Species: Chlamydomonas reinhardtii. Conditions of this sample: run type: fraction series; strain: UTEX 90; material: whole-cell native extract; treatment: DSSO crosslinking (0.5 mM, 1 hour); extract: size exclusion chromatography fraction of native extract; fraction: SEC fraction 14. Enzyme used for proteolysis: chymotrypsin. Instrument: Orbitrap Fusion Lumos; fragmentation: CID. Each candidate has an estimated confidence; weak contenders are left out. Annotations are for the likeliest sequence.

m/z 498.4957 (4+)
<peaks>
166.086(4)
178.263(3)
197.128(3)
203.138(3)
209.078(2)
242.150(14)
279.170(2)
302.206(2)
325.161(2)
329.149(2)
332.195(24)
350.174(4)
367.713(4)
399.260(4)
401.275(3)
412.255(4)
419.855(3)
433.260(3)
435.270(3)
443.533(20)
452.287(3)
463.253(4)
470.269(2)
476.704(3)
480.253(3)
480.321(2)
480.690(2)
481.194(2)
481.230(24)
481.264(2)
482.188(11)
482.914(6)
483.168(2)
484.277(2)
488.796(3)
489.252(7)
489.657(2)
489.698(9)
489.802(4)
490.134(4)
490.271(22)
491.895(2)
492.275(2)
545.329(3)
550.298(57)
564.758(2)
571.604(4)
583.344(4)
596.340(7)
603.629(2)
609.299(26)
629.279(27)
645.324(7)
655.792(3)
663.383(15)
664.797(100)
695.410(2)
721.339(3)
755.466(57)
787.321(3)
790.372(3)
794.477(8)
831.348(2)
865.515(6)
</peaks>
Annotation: 166.086 y1 +F, 279.170 y2 +I, 435.270 y3 +R, 550.298 y4 +D, 663.383 y5 +L, 332.195 y5^2, 367.713 y6^2 +A, 564.758 b9^2, 629.279 b10^2 +E, 419.855 b10^3, 664.797 b11^2 +A, 443.533 b11^3, 721.339 b12^2 +L, 481.230 b12^3, 571.604 b14^3 +DR, 609.299 b15^3 +I, 655.792 b11-H2O^2
Proposed sequence: RYGDEQHLEEALDRIF (confidence 90%)
Chemical formula: C87H131N25O29
Monoisotopic mass: 1989.9545 Da
Intensity explained: 56%
Backbone bonds with an ion: 7 of 15
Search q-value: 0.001
Protein: Thylakoid membrane protein (CHLRE_16g665250v5, A8JF87)
Position in protein: 157-172
Species: Chlamydomonas reinhardtii